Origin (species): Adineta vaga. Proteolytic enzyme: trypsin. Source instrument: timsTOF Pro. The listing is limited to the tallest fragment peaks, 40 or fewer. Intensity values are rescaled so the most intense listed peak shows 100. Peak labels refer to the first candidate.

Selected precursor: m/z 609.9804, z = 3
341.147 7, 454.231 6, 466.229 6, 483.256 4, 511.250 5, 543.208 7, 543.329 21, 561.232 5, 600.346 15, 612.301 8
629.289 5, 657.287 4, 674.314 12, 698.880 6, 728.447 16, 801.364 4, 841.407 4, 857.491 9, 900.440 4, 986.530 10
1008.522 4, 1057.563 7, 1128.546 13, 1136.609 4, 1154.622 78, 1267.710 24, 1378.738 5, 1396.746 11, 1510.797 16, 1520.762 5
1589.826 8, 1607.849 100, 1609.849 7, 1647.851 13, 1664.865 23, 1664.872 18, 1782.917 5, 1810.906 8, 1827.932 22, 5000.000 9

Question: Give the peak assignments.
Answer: y4 = 543.329 | y6 = 728.447 | y7 = 857.491 | y8 = 986.530 | y9 = 1057.563 | y10 = 1154.622 | y11 = 1267.710 | y12 = 1396.746 | y12²⁺ = 698.880 | y13 = 1510.797 | y14 = 1607.849 | y15 = 1664.865 | b5 = 561.232 | b6 = 674.314 | b15²⁺ = 841.407 | y10-H2O = 1136.609 | y12-H2O = 1378.738 | y14-H2O = 1589.826 | y15-NH3 = 1647.851 | b6-NH3 = 657.287 | precursor = 1827.932 | internal PNE = 341.147 | internal PNEL = 454.231 | internal PAEEGK = 612.301

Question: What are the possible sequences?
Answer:
1) YGPNELPAEEGKPLWK - 0.98

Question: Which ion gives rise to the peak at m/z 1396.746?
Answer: m/z 1396.746 is due to y12, that is, the last 12 residues (ELPAEEGKPLWK), charge 1+.

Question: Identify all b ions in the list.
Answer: b5, b6 and b15.

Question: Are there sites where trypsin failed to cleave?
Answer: No missed cleavages.